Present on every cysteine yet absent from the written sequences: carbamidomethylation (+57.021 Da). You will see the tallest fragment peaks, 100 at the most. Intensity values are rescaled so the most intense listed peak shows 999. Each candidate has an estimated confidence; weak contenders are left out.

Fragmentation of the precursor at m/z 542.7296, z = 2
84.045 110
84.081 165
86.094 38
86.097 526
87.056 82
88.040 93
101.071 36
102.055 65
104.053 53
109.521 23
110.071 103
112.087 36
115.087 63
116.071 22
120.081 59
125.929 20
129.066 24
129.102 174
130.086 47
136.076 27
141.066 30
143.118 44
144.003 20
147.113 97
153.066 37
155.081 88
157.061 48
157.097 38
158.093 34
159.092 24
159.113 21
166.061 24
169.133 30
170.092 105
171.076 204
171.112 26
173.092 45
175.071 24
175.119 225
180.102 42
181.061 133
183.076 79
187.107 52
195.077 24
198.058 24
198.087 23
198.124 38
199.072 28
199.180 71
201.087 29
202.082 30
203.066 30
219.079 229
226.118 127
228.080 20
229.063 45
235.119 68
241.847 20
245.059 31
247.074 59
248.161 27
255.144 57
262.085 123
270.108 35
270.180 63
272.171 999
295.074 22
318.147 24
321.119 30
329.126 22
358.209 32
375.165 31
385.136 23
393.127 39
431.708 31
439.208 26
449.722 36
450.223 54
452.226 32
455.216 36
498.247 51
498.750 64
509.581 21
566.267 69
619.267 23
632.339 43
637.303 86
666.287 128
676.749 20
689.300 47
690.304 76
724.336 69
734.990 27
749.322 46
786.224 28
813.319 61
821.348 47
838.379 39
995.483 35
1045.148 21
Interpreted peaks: 87.06 N immonium, 88.04 a1, 104.05 M immonium, 112.09 R-NH3 immonium, 136.08 Y immonium, 158.09 y1-NH3, 175.12 y1, 219.08 a2, 229.06 b2-H2O, 247.07 b2, 452.23 y3, 566.27 y4, 637.30 y5, 724.34 y6, 821.35 y7-NH3, 838.38 y7
Candidate: DMNSANYNR, 0.99
Formula: C42H65N15O17S
Monoisotopic mass: 1083.4404 Da
Intensity explained: 18%
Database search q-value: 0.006
Species: Sparus aurata

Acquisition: Species: Sparus aurata. Sample details: material: liver; trial: net handling; time: 45 days. Digestion: trypsin. Acquisition was done on Q Exactive.